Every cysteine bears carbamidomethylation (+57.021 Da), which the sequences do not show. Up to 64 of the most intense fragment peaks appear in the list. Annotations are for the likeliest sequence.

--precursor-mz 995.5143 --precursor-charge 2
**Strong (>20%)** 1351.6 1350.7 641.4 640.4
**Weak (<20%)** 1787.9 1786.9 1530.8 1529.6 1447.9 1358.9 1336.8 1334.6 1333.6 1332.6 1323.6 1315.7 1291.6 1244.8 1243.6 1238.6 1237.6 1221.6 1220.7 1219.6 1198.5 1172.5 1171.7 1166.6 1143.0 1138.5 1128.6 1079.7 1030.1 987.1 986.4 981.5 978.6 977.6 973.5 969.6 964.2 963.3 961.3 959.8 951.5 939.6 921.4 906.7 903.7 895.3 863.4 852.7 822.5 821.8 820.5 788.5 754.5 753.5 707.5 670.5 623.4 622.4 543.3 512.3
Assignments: 640.4 is y6, 1350.7 is b12, 1351.6 is b12 M+1, 641.4 is y6 M+1, 753.5 is y7, 622.4 is y6-H2O or y11++, 1237.6 is b11, 1333.6 is b12-NH3, 1332.6 is b12-H2O, 1238.6 is b11 M+1, 1334.6 is b12-NH3 M+1, 903.7 is y16++, 754.5 is y7 M+1, 1529.6 is y14, 543.3 is y5, 852.7 is y8, 1138.5 is b10, 1220.7 is b11-NH3, 981.5 is y9, 1787.9 is y16-H2O, 1128.6 is y10, 1219.6 is b11-H2O, 1221.6 is b11-NH3 M+1, 1786.9 is b16
Call: ALYLGDNDFEVLPPEIGK
Confidence in the match: near certain
Chemical formula: C92H140N20O29; Share of listed intensity explained: 77%; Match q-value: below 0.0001; Measured neutral mass: 1989.014 Da; Order not fixed by the main ion series: A1-L2, Y3-L4, G5-D8, P14-I16, G17-K18

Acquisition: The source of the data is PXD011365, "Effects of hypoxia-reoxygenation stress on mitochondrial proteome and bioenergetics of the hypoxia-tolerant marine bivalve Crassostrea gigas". Species sampled: Magallana gigas. Sample details: material: gill mitochondria; extract: phosphoprotein-enriched mitochondrial proteins. Peptides were generated by digestion with trypsin. Low-resolution MS/MS; allow 0.5 m/z on fragment masses.